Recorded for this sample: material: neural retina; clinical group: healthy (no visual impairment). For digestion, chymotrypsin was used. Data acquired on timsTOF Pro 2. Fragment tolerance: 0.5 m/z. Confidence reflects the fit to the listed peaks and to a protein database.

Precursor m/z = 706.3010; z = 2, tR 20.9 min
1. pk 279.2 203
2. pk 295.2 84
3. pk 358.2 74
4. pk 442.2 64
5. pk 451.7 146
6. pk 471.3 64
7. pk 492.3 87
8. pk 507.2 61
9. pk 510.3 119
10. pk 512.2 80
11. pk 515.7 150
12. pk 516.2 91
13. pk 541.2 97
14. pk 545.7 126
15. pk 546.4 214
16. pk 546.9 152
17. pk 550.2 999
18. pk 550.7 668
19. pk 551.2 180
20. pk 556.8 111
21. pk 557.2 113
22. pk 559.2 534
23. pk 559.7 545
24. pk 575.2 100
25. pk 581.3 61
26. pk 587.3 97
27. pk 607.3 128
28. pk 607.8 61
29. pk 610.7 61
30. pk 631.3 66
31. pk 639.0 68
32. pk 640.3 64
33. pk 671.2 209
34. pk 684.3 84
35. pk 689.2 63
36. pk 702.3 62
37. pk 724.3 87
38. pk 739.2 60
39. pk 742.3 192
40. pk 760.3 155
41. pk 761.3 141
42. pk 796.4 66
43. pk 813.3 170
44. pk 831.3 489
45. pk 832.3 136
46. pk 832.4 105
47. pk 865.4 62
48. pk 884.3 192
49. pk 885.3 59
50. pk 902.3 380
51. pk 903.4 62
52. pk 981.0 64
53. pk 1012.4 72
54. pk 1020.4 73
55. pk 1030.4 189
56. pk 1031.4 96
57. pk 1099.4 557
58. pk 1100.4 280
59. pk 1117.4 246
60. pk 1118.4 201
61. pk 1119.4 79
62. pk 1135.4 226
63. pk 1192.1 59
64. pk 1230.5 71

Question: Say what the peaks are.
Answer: 295.2 = y2 +LY, 510.3 = y4 +QS, 581.3 = y5 +A, 575.2 = b6, 689.2 = b8 +GG, 760.3 = b9 +A, 831.3 = b10 +A, 902.3 = b11 +A, 1030.4 = b12 +Q, 1117.4 = b13 +S, 1230.5 = b14 +L, 492.3 = y4-H2O, 442.2 = b5-H2O, 557.2 = b6-H2O, 671.2 = b8-H2O, 742.3 = b9-H2O, 813.3 = b10-H2O, 884.3 = b11-H2O, 1012.4 = b12-H2O, 1099.4 = b13-H2O, 832.3 = b10 isotope, 903.4 = b11 isotope, 1031.4 = b12 isotope, 1118.4 = b13 isotope

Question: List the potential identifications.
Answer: EGSGEDGGAAAQSLY
Reliability: very high, 99%
Runners-up: none in contention